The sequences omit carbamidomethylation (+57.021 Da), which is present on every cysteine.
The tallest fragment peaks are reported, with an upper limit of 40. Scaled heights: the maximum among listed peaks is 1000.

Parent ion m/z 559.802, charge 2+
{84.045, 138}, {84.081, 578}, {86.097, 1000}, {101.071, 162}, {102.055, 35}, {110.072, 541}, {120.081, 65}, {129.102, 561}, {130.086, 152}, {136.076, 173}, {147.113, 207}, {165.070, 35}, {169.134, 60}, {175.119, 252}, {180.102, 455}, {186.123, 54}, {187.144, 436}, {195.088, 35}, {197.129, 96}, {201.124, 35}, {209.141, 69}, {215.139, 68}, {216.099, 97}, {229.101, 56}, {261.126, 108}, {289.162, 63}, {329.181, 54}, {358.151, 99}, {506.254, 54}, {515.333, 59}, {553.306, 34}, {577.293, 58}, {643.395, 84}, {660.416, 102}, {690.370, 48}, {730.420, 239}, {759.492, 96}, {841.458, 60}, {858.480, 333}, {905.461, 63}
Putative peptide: IM[Oxidation]QSQLINR, probability 0.99
Modified residues: oxidation on M2; Chemical formula: C46H83N15O15S; Cleavages seen: 6 of 8; Stretches of unproven order: I1-M2
Assigned peaks: 84.045: Q-NH3 immonium, 86.097: L/I immonium, 101.071: Q immonium, 175.119: y1+, 197.129: b2-CH4SO+, 261.126: b2+, 289.162: y2+, 329.181: int(SQL), 515.333: y4+, 643.395: y5+, 730.420: y6+, 841.458: y7-NH3+, 858.480: y7+

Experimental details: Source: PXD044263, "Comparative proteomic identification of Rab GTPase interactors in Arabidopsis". Species of origin: Arabidopsis thaliana. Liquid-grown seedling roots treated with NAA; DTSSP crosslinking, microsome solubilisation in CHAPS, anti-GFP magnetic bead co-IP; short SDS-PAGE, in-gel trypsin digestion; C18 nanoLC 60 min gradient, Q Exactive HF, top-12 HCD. Sample details: strain: Col-0; material: roots; treatment: naphthyl acetic acid; dose: 5 µM; time: 3 days after treatment (17 days growth); medium: 0.3x Murashige and Skoog, 1% sucrose, liquid; extract: anti-GFP co-immunoprecipitation of crosslinked microsomes. Protease used: trypsin.